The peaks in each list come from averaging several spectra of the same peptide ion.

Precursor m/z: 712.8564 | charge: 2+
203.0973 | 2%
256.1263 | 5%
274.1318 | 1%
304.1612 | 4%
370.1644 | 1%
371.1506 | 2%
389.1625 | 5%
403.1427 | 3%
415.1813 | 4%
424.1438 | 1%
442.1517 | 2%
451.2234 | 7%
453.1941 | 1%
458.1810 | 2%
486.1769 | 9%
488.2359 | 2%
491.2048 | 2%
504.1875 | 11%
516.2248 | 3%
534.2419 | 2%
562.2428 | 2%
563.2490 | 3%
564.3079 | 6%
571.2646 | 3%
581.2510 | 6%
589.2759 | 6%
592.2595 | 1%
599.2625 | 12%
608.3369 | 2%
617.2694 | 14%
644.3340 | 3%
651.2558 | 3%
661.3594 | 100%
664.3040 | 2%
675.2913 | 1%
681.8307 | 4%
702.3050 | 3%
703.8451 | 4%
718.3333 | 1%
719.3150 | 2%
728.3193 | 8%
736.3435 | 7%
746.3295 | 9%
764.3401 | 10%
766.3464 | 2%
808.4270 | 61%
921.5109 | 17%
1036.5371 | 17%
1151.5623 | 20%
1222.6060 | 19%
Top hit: TTADDLFPLFER 99%
Formula: C65H97N15O21; Intensity explained: 86%
Fragment ions: {"y2+": 304.1612, "y3+": 451.2234, "y4+": 564.3079, "y5+": 661.3594, "y6+": 808.4270, "y7+": 921.5109, "y8+": 1036.5371, "y9+": 1151.5623, "y10+": 1222.6060, "b2+": 203.0973, "b4+": 389.1625, "b5+": 504.1875, "b6+": 617.2694, "b7+": 764.3401, "y5-NH3+": 644.3340, "b3-H2O+": 256.1263, "b4-H2O+": 371.1506, "b5-H2O+": 486.1769, "b6-H2O+": 599.2625, "b7-H2O+": 746.3295, "a6+": 589.2759, "a7+": 736.3435, "precursor-H2O++": 703.8451, "internal-TADD": 403.1427, "internal-ADDL": 415.1813, "internal-DDLF": 491.2048}

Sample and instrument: Sample source (organism): Zea mays. Ions fragmented via CID.